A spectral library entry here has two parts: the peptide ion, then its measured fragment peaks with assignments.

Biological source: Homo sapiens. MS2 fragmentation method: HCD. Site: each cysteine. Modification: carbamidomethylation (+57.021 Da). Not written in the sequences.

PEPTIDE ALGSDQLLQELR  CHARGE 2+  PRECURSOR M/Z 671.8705
(110.071,2);
(120.080,7);
(127.050,2) internal-GS-H2O;
(127.086,2);
(129.102,7);
(130.086,3);
(136.075,9);
(145.061,3) internal-GS;
(147.112,6);
(155.081,2);
(157.133,73) a2;
(158.092,2) y1-NH3;
(159.091,2);
(171.112,3) internal-LG;
(175.119,19) y1;
(183.149,5);
(185.128,30) b2;
(187.107,2);
(197.128,3);
(199.180,2);
(201.123,3);
(204.102,2);
(214.155,2) a3;
(215.103,2);
(215.139,2);
(218.150,2);
(240.171,2);
(242.077,5) internal-GSD-H2O;
(242.149,15) b3;
(244.092,7) internal-DQ;
(244.165,2);
(249.123,2);
(258.145,3) internal-LGS;
(260.088,3) internal-GSD;
(271.177,2) y2-NH3;
(277.116,3);
(283.140,2);
(284.160,3);
(286.140,2);
(288.202,18) y2;
(310.152,2);
(311.172,3) b4-H2O;
(313.114,3) internal-SDQ-H2O;
(313.188,3);
(325.187,2);
(329.182,2) b4;
(329.698,2);
(331.123,4) internal-SDQ;
(353.183,2) internal-LQE-H2O;
(355.235,3) internal-QLL;
(357.177,5) internal-DQL;
(370.136,3);
(371.193,3) internal-LQE;
(372.190,2);
(373.171,5) internal-LGSD;
(382.209,2);
(388.144,4) internal-GSDQ;
(417.245,13) y3;
(426.199,3) b5-H2O;
(441.264,2) y7-H2O(2+);
(444.206,4) b5;
(456.209,3);
(459.186,2);
(461.239,3);
(466.193,4);
(473.236,2);
(483.222,3);
(484.204,3);
(501.230,3);
(511.215,2);
(527.293,2) y4-H2O;
(528.277,7) y4-NH3;
(545.303,38) y4;
(554.257,3) b6-H2O;
(569.295,3);
(572.268,4) b6;
(579.351,2);
(586.321,2);
(614.312,2);
(622.319,5);
(629.345,2);
(641.360,3) y5-NH3;
(658.387,56) y5;
(685.354,3) b7;
(771.471,40) y6;
(781.456,2);
(881.521,3) y7-H2O;
(882.501,12) y7-NH3;
(883.563,4);
(899.529,32) y7;
(930.526,2);
(947.553,4);
(997.523,2) y8-NH3;
(1014.556,23) y8;
(1101.586,20) y9;
(1140.597,7) y10-H2O;
(1141.580,5) y10-NH3;
(1158.608,100) y10;
(1168.597,2);
(1271.685,2) y11
Probability: 0.99